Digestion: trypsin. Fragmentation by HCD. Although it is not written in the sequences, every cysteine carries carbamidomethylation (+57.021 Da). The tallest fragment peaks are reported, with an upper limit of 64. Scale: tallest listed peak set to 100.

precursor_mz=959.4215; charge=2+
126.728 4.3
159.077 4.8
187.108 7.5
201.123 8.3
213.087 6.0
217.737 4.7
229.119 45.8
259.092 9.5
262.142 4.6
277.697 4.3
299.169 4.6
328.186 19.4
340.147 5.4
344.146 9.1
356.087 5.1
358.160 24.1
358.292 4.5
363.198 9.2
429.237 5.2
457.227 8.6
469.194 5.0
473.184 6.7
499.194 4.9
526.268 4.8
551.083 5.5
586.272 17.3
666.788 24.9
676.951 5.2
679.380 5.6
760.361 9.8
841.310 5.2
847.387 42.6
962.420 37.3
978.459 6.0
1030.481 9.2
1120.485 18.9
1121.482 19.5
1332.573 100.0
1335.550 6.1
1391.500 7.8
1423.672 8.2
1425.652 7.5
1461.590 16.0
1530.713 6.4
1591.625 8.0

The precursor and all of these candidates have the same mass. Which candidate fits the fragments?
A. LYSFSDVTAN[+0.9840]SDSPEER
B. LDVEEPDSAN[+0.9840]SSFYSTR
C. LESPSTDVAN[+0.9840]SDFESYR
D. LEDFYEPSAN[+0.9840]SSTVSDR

The answer is B. b and y ions matched: 0 for A, 13 for B, 0 for C and 1 for D.

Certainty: 99%
Peak assignments:
| m/z | ion |
|---|---|
| 159.077 | int. SA |
| 201.123 | a2 |
| 213.087 | int. PD |
| 229.119 | b2 |
| 259.092 | int. EE |
| 328.186 | b3 |
| 340.147 | int. VEE-H2O |
| 344.146 | int. DVE |
| 358.160 | int. VEE |
| 363.198 | y3 |
| 429.237 | a4 |
| 457.227 | b4 |
| 473.184 | int. DVEE |
| 526.268 | y4 |
| 586.272 | b5 |
| 666.788 | y12^2 |
| 760.361 | y6 |
| 847.387 | y7 |
| 962.420 | y8 |
| 1120.485 | y10 |
| 1121.482 | y10 iso1 |
| 1332.573 | y12 |
| 1461.590 | y13 |